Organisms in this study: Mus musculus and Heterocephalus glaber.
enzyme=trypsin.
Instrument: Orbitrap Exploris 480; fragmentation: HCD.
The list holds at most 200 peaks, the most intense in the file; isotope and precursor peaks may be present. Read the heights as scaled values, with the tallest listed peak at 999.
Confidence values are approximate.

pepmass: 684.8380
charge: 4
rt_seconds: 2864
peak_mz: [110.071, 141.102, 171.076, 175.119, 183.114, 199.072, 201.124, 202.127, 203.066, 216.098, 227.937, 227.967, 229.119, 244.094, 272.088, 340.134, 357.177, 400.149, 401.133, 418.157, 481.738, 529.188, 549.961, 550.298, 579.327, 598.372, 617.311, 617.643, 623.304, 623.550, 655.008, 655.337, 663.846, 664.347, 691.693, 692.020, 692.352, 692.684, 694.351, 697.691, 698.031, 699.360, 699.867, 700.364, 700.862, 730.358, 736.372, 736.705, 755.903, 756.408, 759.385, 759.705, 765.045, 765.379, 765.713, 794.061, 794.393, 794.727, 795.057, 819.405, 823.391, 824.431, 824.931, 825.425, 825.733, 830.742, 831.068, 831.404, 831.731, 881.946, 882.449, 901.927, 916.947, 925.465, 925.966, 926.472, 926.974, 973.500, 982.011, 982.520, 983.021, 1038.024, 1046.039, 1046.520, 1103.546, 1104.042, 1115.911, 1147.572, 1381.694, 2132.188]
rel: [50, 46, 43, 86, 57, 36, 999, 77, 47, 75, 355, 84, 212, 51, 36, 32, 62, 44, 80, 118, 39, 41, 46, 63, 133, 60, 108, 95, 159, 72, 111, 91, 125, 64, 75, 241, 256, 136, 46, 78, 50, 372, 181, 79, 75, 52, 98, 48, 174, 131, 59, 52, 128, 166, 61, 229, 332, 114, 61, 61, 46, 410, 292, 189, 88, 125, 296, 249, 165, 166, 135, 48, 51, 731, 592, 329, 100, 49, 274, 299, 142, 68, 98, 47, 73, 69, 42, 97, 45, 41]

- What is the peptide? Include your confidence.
  DLQSSDQLSDHIASLFREDQIYR, high

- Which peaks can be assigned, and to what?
  201.12 is a2; 925.47 is y15++; 925.97 is y15++ isotope; 824.43 is y13++; 699.36 is y11++; 794.39 is y20+++ isotope; 926.47 is y15++ 2nd isotope; 982.52 is y16++ isotope; 824.93 is y13++ isotope; 982.01 is y16++; 794.06 is y20+++; 229.12 is b2; 825.43 is y13++ 2nd isotope; 699.87 is y11++ isotope; 755.90 is y12++; 881.95 is y14++; 765.38 is y19+++ isotope; 983.02 is y16++ 2nd isotope; 882.45 is y14++ isotope; 579.33 is y4; 756.41 is y12++ isotope; 765.05 is y19+++; 663.85 is y10++; 418.16 is internal QSSD; 794.73 is y20+++ 2nd isotope; 655.01 is y16+++; 617.31 is y15+++; 926.97 is y15++ 3rd isotope; 1046.04 is y17++; 617.64 is y15+++ isotope; 655.34 is y16+++ isotope; 175.12 is y1; 700.36 is y11++ 2nd isotope; 697.69 is y17+++; 202.13 is a2 isotope; 216.10 is internal QS; 700.86 is y11++ 3rd isotope; 1103.55 is y18++; 1104.04 is y18++ isotope; 664.35 is y10++ isotope; 550.30 is y13+++ isotope; 357.18 is b3; 765.71 is y19+++ 2nd isotope; 795.06 is y20+++ 3rd isotope; 244.09 is internal DQ; 916.95 is y15-NH3++; 698.03 is y17+++ isotope; 110.07 is H immonium; 973.50 is y16-NH3++; 203.07 is internal SD; 823.39 is y6; 694.35 is y5; 549.96 is y13+++; 481.74 is y7-NH3++

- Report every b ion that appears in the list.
  b2 and b3.

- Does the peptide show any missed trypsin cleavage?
  The enzyme failed to cut after R17, giving a count of 1.

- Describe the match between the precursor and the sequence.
  Calculated m/z 684.8360 implies an error of +2.9 ppm.